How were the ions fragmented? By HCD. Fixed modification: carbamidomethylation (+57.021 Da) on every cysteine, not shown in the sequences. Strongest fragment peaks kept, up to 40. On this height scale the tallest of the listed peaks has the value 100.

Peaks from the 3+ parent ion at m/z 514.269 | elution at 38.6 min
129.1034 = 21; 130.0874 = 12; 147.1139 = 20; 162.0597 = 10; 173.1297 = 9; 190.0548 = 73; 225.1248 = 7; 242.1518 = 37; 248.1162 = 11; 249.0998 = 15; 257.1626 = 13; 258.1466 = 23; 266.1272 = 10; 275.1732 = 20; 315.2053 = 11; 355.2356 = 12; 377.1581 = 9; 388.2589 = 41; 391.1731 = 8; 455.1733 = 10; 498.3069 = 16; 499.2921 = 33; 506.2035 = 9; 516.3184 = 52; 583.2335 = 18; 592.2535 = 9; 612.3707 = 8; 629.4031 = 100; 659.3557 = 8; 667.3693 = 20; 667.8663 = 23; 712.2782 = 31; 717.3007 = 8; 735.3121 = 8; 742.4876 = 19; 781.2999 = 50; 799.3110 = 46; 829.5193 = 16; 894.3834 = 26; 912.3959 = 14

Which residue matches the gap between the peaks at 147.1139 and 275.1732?
A gap of 128.0593 fits glutamine (Q), residue mass 128.0586.

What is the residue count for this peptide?
Peptide length = 12 residues.

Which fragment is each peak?
* 147.11 = y1
* 275.17 = y2
* 388.26 = y3
* 516.32 = y4
* 629.40 = y5
* 315.21 = y5++
* 742.49 = y6
* 829.52 = y7
* 190.05 = b1
* 455.17 = b3
* 583.23 = b4
* 712.28 = b5
* 799.31 = b6
* 912.40 = b7
* 129.10 = y1-H2O
* 130.09 = y1-NH3
* 257.16 = y2-H2O
* 258.15 = y2-NH3
* 498.31 = y4-H2O
* 499.29 = y4-NH3
* 612.37 = y5-NH3
* 667.37 = y11-H2O++
* 667.87 = y11-NH3++
* 391.17 = b3-CH4SO
* 735.31 = b6-CH4SO
* 781.30 = b6-H2O
* 894.38 = b7-H2O
* 162.06 = a1
* 242.15 = internal IQ
* 266.13 = internal QH
* 355.24 = internal IIQ

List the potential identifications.
(+42.01)-M(+15.99)QHQESIIQLQK
Match confidence: 99%